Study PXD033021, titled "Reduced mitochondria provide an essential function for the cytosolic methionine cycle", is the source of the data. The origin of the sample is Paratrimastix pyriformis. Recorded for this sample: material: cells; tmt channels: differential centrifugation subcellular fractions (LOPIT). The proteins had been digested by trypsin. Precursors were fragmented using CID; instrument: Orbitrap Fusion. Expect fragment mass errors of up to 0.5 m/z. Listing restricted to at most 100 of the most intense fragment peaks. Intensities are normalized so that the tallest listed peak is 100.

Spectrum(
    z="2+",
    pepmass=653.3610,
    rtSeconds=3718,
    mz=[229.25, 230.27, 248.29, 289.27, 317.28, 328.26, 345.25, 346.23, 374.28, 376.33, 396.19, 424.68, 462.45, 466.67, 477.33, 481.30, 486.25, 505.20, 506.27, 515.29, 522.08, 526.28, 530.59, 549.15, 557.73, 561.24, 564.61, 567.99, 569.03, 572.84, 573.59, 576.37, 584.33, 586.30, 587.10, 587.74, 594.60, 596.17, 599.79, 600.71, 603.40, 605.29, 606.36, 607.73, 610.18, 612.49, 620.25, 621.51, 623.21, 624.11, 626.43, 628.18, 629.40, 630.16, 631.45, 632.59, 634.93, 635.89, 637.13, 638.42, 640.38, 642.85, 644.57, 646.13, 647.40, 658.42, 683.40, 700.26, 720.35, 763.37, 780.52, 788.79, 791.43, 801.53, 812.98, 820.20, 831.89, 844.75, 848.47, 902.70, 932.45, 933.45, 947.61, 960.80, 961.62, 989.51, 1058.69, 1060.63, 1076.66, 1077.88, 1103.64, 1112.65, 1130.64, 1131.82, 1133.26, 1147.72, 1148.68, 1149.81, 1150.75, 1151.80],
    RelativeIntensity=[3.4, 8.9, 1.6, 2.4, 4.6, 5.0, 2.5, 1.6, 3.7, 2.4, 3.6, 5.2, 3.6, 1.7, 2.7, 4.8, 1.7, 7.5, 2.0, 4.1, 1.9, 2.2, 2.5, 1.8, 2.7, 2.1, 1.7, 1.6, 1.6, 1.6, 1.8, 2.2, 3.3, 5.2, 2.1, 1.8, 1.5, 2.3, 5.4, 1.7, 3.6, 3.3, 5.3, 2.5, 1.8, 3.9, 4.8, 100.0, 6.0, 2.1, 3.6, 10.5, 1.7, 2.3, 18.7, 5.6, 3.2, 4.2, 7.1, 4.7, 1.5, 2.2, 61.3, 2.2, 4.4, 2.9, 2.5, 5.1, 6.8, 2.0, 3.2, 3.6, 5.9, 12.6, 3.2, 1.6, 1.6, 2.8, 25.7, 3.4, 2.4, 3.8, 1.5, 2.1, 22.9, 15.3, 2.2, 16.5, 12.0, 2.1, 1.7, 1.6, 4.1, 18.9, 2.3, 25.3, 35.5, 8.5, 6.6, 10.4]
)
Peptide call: [TMT6plex]-SGMTNAGIVAR, 99%
Intensity explained: 33% | Cleavages seen: 10 of 10 | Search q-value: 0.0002 | Organism: Paratrimastix pyriformis | Measured neutral mass: 1304.707 Da | Residues whose order the peaks leave open: none
What each peak is: y2-17 = 229.25 | a1 = 289.27 | b1 = 317.28 | y3-17 = 328.26 | y3 = 345.25 | b2 = 374.28 | a3 = 477.33 | y5 = 515.29 | b4 = 606.36 | parent-18^2+ = 644.57 | y7-17 = 683.40 | b5 = 720.35 | b6 = 791.43 | y8 = 801.53 | b7 = 848.47 | b8 = 961.62 | y10 = 989.51 | b9 = 1060.63 | b10 = 1131.82